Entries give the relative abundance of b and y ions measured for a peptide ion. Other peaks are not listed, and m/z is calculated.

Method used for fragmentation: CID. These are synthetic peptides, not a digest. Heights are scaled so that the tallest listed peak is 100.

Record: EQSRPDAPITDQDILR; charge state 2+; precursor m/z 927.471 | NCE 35
288.2030 1 y2
345.1405 1 b3
401.2871 16 y3
441.2092 1 b8^2+
487.2693 1 y8^2+
501.2416 6 b4
516.3140 1 y4
535.7957 1 y9^2+
548.2751 1 b10^2+
571.3142 1 y10^2+
598.2944 1 b5
628.8277 1 y11^2+
644.3726 45 y5
669.8179 1 b12^2+
677.3541 2 y12^2+
713.3213 74 b6
727.3313 1 b13^2+
755.4046 1 y13^2+
759.3995 2 y6
784.3584 9 b7
798.9207 5 y14^2+
840.4154 1 b15^2+
860.4472 3 y7
862.9500 35 y15^2+
881.4112 1 b8
973.5313 1 y8
994.4952 4 b9
1070.5841 19 y9
1095.5430 2 b10
1141.6212 100 y10
1210.5698 47 b11
1256.6481 1 y11
1338.6284 2 b12
1353.7009 19 y12
1453.6554 18 b13
1566.7395 1 b14
1679.8235 5 b15

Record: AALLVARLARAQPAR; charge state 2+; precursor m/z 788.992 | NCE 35
246.1561 1 y2
256.1656 20 b3
343.2088 36 y3
369.2496 33 b4
385.2250 2 y7^2+
404.7738 1 b8^2+
440.2924 22 b9^2+
441.7670 7 y8^2+
468.3181 24 b5
471.2674 18 y4
518.3429 39 b10^2+
519.8176 5 y9^2+
539.3552 21 b6
542.3045 84 y5
553.8615 17 b11^2+
555.3362 4 y10^2+
604.8704 10 y11^2+
617.8907 71 b12^2+
661.4124 4 y12^2+
666.4172 24 b13^2+
695.4563 60 b7
698.4056 8 y6
701.9357 100 b14^2+
717.9544 8 y13^2+
753.4730 10 y14^2+
769.4427 25 y7
808.5403 18 b8
879.5775 37 b9
882.5268 33 y8
1035.6786 51 b10
1038.6279 3 y9
1106.7157 15 b11
1109.6650 3 y10
1208.7334 2 y11
1234.7743 25 b12
1321.8175 1 y12
1331.8270 2 b13
1402.8641 35 b14

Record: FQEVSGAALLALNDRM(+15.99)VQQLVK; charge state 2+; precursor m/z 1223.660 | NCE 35
359.2653 4 y3
405.1768 12 b3
487.3239 15 y4
504.2453 11 b4
591.2773 7 b5
615.3824 16 y5
648.2988 2 b6
680.3743 3 y11^2+
714.4509 9 y6
719.3359 12 b7
772.4349 12 y13^2+
790.3730 27 b8
793.4203 4 b15^2+
828.9769 4 y14^2+
861.4863 8 y7
864.4955 9 y15^2+
866.9380 15 b16^2+
900.0140 15 y16^2+
903.4570 39 b9
916.4722 9 b17^2+
928.5248 30 y17^2+
972.0408 41 y18^2+
980.5015 14 b18^2+
1016.5411 33 b10
1017.5873 100 y8
1021.5750 42 y19^2+
1044.5308 42 b19^2+
1086.0963 30 y20^2+
1087.5782 72 b11
1101.0728 30 b20^2+
1150.6071 26 b21^2+
1200.6624 44 b12
1246.6572 23 y10
1314.7052 10 b13
1359.7413 37 y11
1429.7322 37 b14
1430.7784 62 y12
1543.8624 39 y13
1585.8333 19 b15
1656.9465 22 y14
1727.9836 19 y15
1732.8687 13 b16
1799.0208 6 y16
1831.9371 37 b17
1856.0422 7 y17
1943.0742 15 y18
1959.9957 21 b18

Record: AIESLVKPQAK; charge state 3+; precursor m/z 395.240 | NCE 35
147.1128 1 y1
185.1284 6 b2
218.1499 1 y2
222.1343 1 y4^2+
286.1818 1 y5^2+
314.1711 1 b3
335.7159 1 y6^2+
401.2031 1 b4
419.7553 1 b8^2+
435.7740 5 y8^2+
443.2613 1 y4
500.2953 100 y9^2+
514.2871 1 b5
519.3031 1 b10^2+
556.8373 7 y10^2+
571.3562 1 y5
613.3555 1 b6
670.4246 1 y6
783.5087 1 y7
870.5407 1 y8

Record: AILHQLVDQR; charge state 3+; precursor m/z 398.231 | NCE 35
152.0924 1 y2^2+
175.1190 1 y1
185.1284 7 b2
209.6059 1 y3^2+
218.1394 1 b4^2+
259.1401 1 y4^2+
282.1686 1 b5^2+
298.2125 1 b3
303.1775 7 y2
315.6821 1 y5^2+
338.7107 4 b6^2+
379.7114 1 y6^2+
388.2449 8 b7^2+
418.2045 10 y3
435.2714 1 b4
445.7584 5 b8^2+
448.2408 3 y7^2+
504.7829 100 y8^2+
509.7876 1 b9^2+
517.2729 4 y4
561.3250 2 y9^2+
563.3300 1 b5
630.3569 1 y5
676.4141 3 b6
758.4155 1 y6
775.4825 1 b7
890.5094 1 b8